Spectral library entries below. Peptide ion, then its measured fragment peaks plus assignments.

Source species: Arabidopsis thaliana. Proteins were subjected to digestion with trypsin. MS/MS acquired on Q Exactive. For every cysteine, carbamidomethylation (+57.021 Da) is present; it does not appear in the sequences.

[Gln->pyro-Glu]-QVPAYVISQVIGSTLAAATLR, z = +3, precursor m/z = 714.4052
mz[169.098] = 11 internal PA | mz[175.119] = 12 y1 | mz[216.099] = 15 internal SQ |
mz[304.165] = 21 | mz[308.161] = 31 b3 | mz[315.166] = 9 internal SQV |
mz[332.161] = 18 internal PAY | mz[379.197] = 34 b4 | mz[384.329] = 100 |
mz[386.327] = 4 | mz[403.236] = 9 | mz[428.249] = 9 internal VISQ |
mz[431.229] = 20 internal VPAY | mz[438.249] = 8 | mz[440.289] = 7 |
mz[456.259] = 12 | mz[460.288] = 13 y4 | mz[514.269] = 12 |
mz[531.325] = 32 y5 | mz[542.268] = 26 | mz[544.308] = 10 |
mz[602.363] = 62 y6 | mz[641.331] = 17 b6 | mz[759.401] = 11 |
mz[816.492] = 9 y8 | mz[903.526] = 18 y9 | mz[924.533] = 9 |
mz[942.529] = 4 y10-18 | mz[960.550] = 76 y10 | mz[1055.620] = 2 y11-18 |
mz[1073.633] = 36 y11 | mz[1172.708] = 8 y12
ID confidence: very high